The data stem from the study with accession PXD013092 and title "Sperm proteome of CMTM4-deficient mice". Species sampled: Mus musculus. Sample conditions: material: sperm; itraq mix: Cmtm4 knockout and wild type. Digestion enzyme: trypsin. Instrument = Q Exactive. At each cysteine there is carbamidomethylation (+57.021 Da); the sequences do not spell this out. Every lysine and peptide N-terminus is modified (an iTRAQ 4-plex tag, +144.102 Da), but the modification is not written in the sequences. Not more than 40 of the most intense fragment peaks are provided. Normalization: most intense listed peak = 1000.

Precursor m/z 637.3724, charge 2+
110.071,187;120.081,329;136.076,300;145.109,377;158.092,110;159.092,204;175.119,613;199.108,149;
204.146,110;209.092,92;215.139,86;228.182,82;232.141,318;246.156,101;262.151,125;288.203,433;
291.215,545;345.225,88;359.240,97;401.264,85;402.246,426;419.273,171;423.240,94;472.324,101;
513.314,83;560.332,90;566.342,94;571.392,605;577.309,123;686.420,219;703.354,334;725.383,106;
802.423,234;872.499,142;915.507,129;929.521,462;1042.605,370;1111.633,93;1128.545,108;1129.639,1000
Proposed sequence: SLGWDVLLAR - high
Mods: only the fixed ones | Formula: C56[13C]3H96N15[15N]O15 | Mass error: -0.8 ppm | Share of listed intensity explained: 54% | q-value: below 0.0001 | Observed mass: 1272.730 Da | Order not shown by the fragments: none
Matched peaks: 145.109 (cleaved tag), 158.092 (y1-17), 159.092 (immonium W), 175.119 (y1), 204.146 (a1), 232.141 (b1), 246.156 (y2), 345.225 (b2), 359.240 (y3), 402.246 (b3), 472.324 (y4), 571.392 (y5), 686.420 (y6), 703.354 (b5), 802.423 (b6), 872.499 (y7), 915.507 (b7), 929.521 (y8), 1042.605 (y9)